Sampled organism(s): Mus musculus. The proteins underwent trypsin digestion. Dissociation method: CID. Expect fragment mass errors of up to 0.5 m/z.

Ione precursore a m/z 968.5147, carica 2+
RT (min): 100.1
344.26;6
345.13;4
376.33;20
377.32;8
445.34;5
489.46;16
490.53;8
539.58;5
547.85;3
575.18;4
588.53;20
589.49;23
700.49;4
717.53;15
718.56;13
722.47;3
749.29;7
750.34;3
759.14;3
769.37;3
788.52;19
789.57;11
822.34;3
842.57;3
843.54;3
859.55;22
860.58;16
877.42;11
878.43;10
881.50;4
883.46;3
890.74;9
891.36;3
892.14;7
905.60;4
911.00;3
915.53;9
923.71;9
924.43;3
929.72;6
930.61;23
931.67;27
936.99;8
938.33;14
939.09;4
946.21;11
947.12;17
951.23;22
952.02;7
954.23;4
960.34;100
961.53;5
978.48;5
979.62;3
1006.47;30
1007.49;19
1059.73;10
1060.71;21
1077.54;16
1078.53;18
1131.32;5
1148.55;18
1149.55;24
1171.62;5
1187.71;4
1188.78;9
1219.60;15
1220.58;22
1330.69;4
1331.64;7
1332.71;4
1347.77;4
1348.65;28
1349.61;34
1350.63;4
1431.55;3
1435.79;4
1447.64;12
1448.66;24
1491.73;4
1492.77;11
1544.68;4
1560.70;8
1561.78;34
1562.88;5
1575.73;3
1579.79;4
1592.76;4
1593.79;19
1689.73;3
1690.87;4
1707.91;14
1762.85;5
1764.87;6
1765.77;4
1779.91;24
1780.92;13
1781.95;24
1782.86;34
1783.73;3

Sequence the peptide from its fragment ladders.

With m/z 968.5147 and charge 2+, the precursor has a neutral mass of 1935.015 Da.

y ladder, read from the C-terminal end, beginning with water plus a proton (19.018):
y1 376.33: +357.31 = K(+229.16)
y2 489.46: +113.13 = L/I
y3 588.53: +99.07 = V
y4 717.53: +129.00 = E
y5 788.52: +70.99 = A
y6 859.55: +71.03 = A
y7 930.61: +71.06 = A
y8 1059.73: +129.12 = E
y9 1187.71: +127.98 = Q
y10 1347.77: +160.06 = C(+57.02)
y12 1491.73: +143.96 = perhaps G + S (order unknown)
y13 1592.76: +101.03 = T
Delta (MH+ - last y): 343.26 = N with the terminal +229.16

b ladder, starting at 1.007 for a proton, read from the N-terminus:
b1 344.26: +343.25 = N with the terminal +229.16
b2 445.34: +101.08 = T
b4 589.49: +144.15 = perhaps G + S (order unknown)
b5 749.29: +159.80 = C(+57.02)
b6 877.42: +128.13 = Q
b7 1006.47: +129.05 = E
b8 1077.54: +71.07 = A
b9 1148.55: +71.01 = A
b10 1219.60: +71.05 = A
b11 1348.65: +129.05 = E
b12 1447.64: +98.99 = V
b13 1560.70: +113.06 = L/I
The last b ion falls 357.31 short of MH+ minus water, which corresponds to K(+229.16)

Reading, N- to C-terminus: (tmt)-NT[144.15]C(cam)QEAAAEVLK(tmt) (unresolved stretches are given as masses). Each L may be isoleucine.

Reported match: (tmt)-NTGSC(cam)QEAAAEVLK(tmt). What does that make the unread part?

GS accounts for the 144.15 gap (calc. 144.053).
Calculated mass 1935.014 Da; observed 1935.015 Da.

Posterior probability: 99%
Matched peaks:
344.26  b1
376.33  y1
445.34  b2
489.46  y2
588.53  y3
589.49  b4
700.49  y4-NH3
717.53  y4
749.29  b5
750.34  b5 13C
788.52  y5
789.57  y5 13C
842.57  y6-NH3
859.55  y6
877.42  b6
930.61  y7
960.34  precursor-NH3++
978.48  a7
1006.47  b7
1007.49  b7 13C
1059.73  y8
1077.54  b8
1148.55  b9
1187.71  y9
1219.60  b10
1331.64  b11-NH3
1332.71  b11-NH3 13C
1347.77  y10
1348.65  b11
1447.64  b12
1491.73  y12
1560.70  b13
1575.73  y13-NH3
1592.76  y13